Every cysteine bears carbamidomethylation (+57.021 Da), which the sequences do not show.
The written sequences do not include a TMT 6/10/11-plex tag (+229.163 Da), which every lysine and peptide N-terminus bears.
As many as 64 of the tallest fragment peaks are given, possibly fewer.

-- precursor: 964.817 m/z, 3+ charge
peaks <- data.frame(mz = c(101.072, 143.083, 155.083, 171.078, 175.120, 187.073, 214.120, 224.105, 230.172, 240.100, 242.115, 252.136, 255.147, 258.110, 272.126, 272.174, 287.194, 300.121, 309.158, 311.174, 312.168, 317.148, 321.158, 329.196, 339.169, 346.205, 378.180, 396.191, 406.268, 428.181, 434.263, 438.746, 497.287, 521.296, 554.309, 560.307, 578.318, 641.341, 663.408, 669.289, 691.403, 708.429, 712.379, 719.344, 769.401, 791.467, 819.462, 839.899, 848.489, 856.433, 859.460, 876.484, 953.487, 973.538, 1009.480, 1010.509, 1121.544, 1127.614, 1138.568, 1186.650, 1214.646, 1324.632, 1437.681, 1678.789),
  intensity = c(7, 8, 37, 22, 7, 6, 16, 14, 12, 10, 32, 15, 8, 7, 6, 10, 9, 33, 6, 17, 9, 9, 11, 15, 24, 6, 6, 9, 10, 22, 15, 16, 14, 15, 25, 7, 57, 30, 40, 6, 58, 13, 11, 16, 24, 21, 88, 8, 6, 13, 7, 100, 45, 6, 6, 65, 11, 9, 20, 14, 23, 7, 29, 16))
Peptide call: GFSGLQGPPGSPGSP(ox)GEQGPSGASGPAGPR (fairly confident, 90%)
Modified residues: oxidation on P15
Molecular formula: C120[13C]4H191N36[15N]O43
Explained intensity: 91%
Labelled peaks: 876.484 b7 | 819.462 b6 | 1010.509 y12 | 691.403 b5 | 578.318 b4 | 953.487 y11 | 663.408 a5 | 155.083 int. GP | 300.121 int. P(ox)GE | 242.115 int. PGS | 641.341 y7 | 1437.681 y16 | 554.309 y6 | 769.401 y9 | 339.169 int. PPGS | 1214.646 b11 | 428.181 int. P(ox)GEQ | 171.078 int. P(ox)G | 791.467 a6 | 1138.568 y13 | 1678.789 y19 | 719.344 y16^2+ | 434.263 b2 | 252.136 int. GPP | 521.296 b3 | 329.196 y3 | 497.287 y5 | 1186.650 a11 | 224.105 int. PGS-H2O | 856.433 y10 | 230.172 intact tag | 1121.544 y13-NH3 | 712.379 y8 | 240.100 int. EQ-H2O | 406.268 a2 | 272.174 y2 | 1127.614 b10 | 396.191 int. PGSPG | 287.194 b1 | 312.168 y3-NH3 | 255.147 y2-NH3 | 839.899 y19^2+ | 143.083 int. P(ox)G-CO | 101.072 immonium Q | 560.307 b4-H2O | 1324.632 y15 | 258.110 int. EQ | 175.120 y1 | 859.460 b7-NH3 | 309.158 int. GPPG | 187.073 int. GE | 973.538 b8 | 848.489 a7

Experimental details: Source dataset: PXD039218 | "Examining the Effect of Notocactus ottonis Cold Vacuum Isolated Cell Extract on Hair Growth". Skin proteins extracted, FASP trypsin digestion, TMT 10-plex labelling, basic pH reversed-phase stage-tip fractionation into 12 fractions, LC-MS/MS on Q Exactive. Conditions of this sample: organism: Mus musculus; material: skin; treatment: vehicle (propylene glycol, ethanol, water); time: 1 week; fraction: 4. Protein cleavage by trypsin. For these measurements the instrument was Q Exactive and fragmentation was done by HCD.